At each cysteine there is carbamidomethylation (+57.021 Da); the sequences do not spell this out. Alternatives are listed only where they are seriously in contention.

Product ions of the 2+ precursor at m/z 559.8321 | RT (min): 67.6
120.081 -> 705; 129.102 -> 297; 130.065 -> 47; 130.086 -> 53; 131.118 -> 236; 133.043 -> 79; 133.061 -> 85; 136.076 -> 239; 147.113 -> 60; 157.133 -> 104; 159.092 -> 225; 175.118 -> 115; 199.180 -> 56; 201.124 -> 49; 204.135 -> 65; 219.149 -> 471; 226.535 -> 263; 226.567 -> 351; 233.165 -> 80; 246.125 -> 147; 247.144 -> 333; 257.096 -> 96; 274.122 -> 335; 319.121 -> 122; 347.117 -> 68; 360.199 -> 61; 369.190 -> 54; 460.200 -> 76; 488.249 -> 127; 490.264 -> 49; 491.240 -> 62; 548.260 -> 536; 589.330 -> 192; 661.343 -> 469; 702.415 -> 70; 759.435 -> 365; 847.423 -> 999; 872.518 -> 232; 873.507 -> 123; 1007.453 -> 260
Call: VFIGIGTNLGK 0.99
Mods: none; Formula: C52H87N13O14; Calculated monoisotopic mass: 1117.6495 Da; Taxon: Fervidobacterium pennivorans; Stretches of unproven order: V1-F2, G6-L9
Ion assignments: 147.113 y1 | 204.135 y2 | 589.330 y6 | 702.415 y7 | 759.435 y8 | 872.518 y9 | 247.144 b2 | 129.102 y1-H2O | 130.086 y1-NH3 | 219.149 a2 | 120.081 immonium F
Looks chimeric with: ICWLGMGQR/2 at m/z 560.77, with 175.118 y1 | 274.122 b2 | 360.199 y3 | 460.200 b3 | 491.240 y4 | 548.260 y5 | 661.343 y6 | 847.423 y7 | 1007.453 y8

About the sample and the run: The sample was sourced from Fervidobacterium pennivorans DSM 9078. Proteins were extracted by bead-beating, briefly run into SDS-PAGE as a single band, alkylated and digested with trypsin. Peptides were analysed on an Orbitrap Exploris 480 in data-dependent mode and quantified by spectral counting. Recorded for this sample: strain: DSM 9078; genome: CP003260. Digestion protease: trypsin. Measured on Orbitrap Exploris 480.